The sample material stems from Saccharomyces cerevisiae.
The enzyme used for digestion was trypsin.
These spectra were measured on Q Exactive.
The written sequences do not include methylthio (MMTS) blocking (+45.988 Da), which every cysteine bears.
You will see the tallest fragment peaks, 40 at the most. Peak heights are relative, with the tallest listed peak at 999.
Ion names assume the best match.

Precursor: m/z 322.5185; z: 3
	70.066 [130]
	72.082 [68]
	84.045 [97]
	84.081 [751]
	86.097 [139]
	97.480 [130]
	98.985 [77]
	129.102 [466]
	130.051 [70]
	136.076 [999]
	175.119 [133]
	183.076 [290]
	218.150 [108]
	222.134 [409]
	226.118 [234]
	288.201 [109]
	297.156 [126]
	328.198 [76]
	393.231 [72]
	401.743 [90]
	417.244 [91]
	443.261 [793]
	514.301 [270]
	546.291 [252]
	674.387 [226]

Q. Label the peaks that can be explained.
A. y1 +R at 175.119 | y2 +I at 288.201 | y3 +E at 417.244 | y4 +E at 546.291 | y5 +K at 674.387 | y6^2 +K at 401.743 | y6-NH3^2 at 393.231 | imm E-H2O at 84.045 | imm K-NH3 at 84.081 | imm L/I at 86.097 | imm Y at 136.076

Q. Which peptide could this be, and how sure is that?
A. YKKEEIR - confident, 99%

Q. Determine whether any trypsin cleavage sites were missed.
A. 2 missed, following K2 and K3.